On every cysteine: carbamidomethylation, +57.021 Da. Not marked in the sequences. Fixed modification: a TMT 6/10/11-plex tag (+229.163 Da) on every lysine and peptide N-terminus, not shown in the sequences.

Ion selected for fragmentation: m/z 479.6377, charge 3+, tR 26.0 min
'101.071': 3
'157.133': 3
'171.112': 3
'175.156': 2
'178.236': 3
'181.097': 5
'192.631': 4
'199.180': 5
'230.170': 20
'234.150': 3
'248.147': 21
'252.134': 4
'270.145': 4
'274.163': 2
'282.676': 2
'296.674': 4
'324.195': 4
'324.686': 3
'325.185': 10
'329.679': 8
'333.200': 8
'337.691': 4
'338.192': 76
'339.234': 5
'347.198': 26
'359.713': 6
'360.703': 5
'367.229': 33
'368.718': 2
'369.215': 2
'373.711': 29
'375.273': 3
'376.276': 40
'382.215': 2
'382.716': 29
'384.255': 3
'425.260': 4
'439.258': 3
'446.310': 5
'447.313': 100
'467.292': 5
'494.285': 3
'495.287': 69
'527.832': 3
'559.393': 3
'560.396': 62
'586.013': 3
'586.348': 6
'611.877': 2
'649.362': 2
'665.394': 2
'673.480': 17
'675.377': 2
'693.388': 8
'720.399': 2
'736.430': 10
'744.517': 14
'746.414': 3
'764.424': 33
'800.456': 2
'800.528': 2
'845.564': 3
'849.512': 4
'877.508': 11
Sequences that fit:
#1 HQPTAIIAK (prob. 99%)
Mass error: -0.3 ppm | Explained intensity: 83% | Backbone bonds with an ion: 8 of 8 | Source protein: Transketolase (TKT, A0ABI7YVR3) | Residues: 296-304 | Protein's organism: Felis catus | Observed mass: 1435.891 Da | Order not shown by the fragments: none
Assignments:
'101.071': 3 [imm. Q]
'157.133': 3 [none]
'171.112': 3 [none]
'175.156': 2 [none]
'178.236': 3 [none]
'181.097': 5 [none]
'192.631': 4 [none]
'199.180': 5 [none]
'230.170': 20 [tag ion]
'234.150': 3 [none]
'248.147': 21 [b2^2]
'252.134': 4 [int. PTA-18]
'270.145': 4 [int. PTA]
'274.163': 2 [none]
'282.676': 2 [none]
'296.674': 4 [b3^2]
'324.195': 4 [none]
'324.686': 3 [none]
'325.185': 10 [none]
'329.679': 8 [none]
'333.200': 8 [none]
'337.691': 4 [none]
'338.192': 76 [b4-18^2]
'339.234': 5 [a1]
'347.198': 26 [b4^2]
'359.713': 6 [none]
'360.703': 5 [none]
'367.229': 33 [b1]
'368.718': 2 [none]
'369.215': 2 [none]
'373.711': 29 [b5-18^2]
'375.273': 3 [none]
'376.276': 40 [y1]
'382.215': 2 [none]
'382.716': 29 [b5^2]
'384.255': 3 [none]
'425.260': 4 [none]
'439.258': 3 [b6^2]
'446.310': 5 [none]
'447.313': 100 [y2]
'467.292': 5 [a2]
'494.285': 3 [none]
'495.287': 69 [b2]
'527.832': 3 [none]
'559.393': 3 [none]
'560.396': 62 [y3]
'586.013': 3 [none]
'586.348': 6 [none]
'611.877': 2 [none]
'649.362': 2 [none]
'665.394': 2 [a4]
'673.480': 17 [y4]
'675.377': 2 [b4-18]
'693.388': 8 [b4]
'720.399': 2 [none]
'736.430': 10 [a5]
'744.517': 14 [y5]
'746.414': 3 [b5-18]
'764.424': 33 [b5]
'800.456': 2 [none]
'800.528': 2 [none]
'845.564': 3 [y6]
'849.512': 4 [a6]
'877.508': 11 [b6]

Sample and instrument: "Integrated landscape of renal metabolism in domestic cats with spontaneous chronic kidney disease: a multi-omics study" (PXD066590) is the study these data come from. The sample derives from Felis catus. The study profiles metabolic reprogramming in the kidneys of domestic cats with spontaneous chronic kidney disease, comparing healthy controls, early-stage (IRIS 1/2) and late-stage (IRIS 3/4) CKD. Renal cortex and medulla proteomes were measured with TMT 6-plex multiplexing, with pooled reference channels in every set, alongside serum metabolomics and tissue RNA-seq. The peptides come from proteins digested with trypsin. The mass spectrometer used for acquisition was Orbitrap Fusion Lumos.